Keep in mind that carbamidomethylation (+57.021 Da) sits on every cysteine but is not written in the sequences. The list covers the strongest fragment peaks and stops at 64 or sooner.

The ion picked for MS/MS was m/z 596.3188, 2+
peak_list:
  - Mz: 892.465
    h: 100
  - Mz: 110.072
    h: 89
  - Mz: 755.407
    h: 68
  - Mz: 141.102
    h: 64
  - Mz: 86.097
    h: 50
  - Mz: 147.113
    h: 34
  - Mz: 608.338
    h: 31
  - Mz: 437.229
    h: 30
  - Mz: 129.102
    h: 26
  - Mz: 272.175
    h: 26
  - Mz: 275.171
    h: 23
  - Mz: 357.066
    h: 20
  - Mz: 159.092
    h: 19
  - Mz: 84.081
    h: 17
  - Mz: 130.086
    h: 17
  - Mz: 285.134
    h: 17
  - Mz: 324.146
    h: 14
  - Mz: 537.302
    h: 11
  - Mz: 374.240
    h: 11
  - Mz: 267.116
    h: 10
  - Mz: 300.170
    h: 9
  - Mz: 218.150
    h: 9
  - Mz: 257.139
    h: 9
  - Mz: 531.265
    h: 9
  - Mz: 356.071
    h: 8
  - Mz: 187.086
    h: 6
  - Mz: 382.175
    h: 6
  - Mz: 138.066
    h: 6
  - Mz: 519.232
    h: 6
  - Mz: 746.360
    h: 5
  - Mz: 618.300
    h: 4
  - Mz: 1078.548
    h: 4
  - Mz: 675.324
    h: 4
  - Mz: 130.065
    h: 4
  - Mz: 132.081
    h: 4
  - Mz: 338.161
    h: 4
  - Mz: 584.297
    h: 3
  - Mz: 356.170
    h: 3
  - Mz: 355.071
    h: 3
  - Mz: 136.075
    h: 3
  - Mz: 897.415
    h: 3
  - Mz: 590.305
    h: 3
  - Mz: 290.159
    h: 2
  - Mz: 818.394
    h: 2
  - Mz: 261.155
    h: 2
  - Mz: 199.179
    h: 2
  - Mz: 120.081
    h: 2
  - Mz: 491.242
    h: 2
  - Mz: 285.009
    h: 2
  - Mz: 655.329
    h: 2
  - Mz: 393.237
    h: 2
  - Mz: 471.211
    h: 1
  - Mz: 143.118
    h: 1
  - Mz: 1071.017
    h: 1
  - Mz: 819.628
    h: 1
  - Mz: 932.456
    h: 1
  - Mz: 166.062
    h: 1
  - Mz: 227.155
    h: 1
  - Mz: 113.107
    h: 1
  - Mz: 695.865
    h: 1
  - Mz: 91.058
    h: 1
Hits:
* IWHFAYVGAK [secure]
Mods: none; Elemental formula: C60H82N14O12; Monoisotopic mass: 1190.6237 Da; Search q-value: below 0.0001; Precursor neutral mass: 1190.623 Da; Stretches of unproven order: none
Ions assigned: immonium K-NH3 = 84.081 | immonium L/I = 86.097 | immonium H = 110.072 | immonium F = 120.081 | y1-H2O = 129.102 | y1-NH3 = 130.086 | immonium Y = 136.075 | y1 = 147.113 | immonium W = 159.092 | y2 = 218.150 | int. HF-CO = 257.139 | a2 = 272.175 | y3 = 275.171 | int. HF = 285.134 | b2 = 300.170 | int. WH = 324.146 | int. HFA = 356.170 | y4 = 374.240 | int. FAY = 382.175 | b3 = 437.229 | int. WHF = 471.211 | int. HFAY = 519.232 | y9-NH3(2+) = 531.265 | y5 = 537.302 | b4 = 584.297 | y6 = 608.338 | b5 = 655.329 | y7 = 755.407 | b6 = 818.394 | y8 = 892.465 | y9 = 1078.548

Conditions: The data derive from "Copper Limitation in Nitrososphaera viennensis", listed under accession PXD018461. Derived from Nitrososphaera viennensis EN76. Recorded for this sample: strain: EN76; material: cells; treatment: copper limitation (TETA chelator); time: 13 days; extract: TRIzol protein extract. Cleaved with trypsin. Instrument of acquisition: Q Exactive Plus. The peak lists were processed by MaxQuant, which moves fragments of known charge to their 1+ m/z.